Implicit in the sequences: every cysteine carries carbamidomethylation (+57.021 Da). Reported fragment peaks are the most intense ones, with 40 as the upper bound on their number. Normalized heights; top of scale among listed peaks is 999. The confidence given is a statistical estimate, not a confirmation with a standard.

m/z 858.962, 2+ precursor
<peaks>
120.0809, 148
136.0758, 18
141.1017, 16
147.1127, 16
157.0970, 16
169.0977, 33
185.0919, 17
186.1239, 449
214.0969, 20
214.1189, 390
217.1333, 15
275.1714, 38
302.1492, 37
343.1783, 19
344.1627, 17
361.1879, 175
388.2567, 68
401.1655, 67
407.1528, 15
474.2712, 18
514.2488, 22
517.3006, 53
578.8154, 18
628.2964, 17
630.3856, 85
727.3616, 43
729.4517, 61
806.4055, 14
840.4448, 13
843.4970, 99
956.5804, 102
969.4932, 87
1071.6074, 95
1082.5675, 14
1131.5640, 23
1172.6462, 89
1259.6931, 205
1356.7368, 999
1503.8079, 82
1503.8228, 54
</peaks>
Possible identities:
1. NVFPSTDLNVLELGAK (99%)
PTMs: none | Calculated monoisotopic mass: 1715.9094 Da | Intensity explained: 88% | From protein: Serine/threonine-protein kinase TOR (LOC113507623, A0A7E5WZH8) | Position in protein: 98-113 | Protein's organism: Trichoplusia ni | Residues the ladder does not order: N1-V2, G14-A15
What each peak is:
<peaks>
120.0809, 148 imm F
136.0758, 18 ?
141.1017, 16 ?
147.1127, 16 y_1
157.0970, 16 internal PS-CO
169.0977, 33 ?
185.0919, 17 internal PS
186.1239, 449 a_2
214.0969, 20 ?
214.1189, 390 b_2
217.1333, 15 ?
275.1714, 38 y_3
302.1492, 37 ?
343.1783, 19 b_3-H2O
344.1627, 17 b_3-NH3
361.1879, 175 b_3
388.2567, 68 y_4
401.1655, 67 internal PSTD
407.1528, 15 ?
474.2712, 18 ?
514.2488, 22 internal PSTDL
517.3006, 53 y_5
578.8154, 18 ?
628.2964, 17 internal PSTDLN
630.3856, 85 y_6
727.3616, 43 ?
729.4517, 61 y_7
806.4055, 14 ?
840.4448, 13 ?
843.4970, 99 y_8
956.5804, 102 y_9
969.4932, 87 ?
1071.6074, 95 y_10
1082.5675, 14 ?
1131.5640, 23 ?
1172.6462, 89 y_11
1259.6931, 205 y_12
1356.7368, 999 y_13
1503.8079, 82 y_14
1503.8228, 54 ?
</peaks>

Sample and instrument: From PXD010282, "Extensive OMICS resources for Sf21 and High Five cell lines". Species listed for the study: Spodoptera frugiperda and Trichoplusia ni. Protease: trypsin. The software merged each recognised isotope cluster into one peak at charge 1.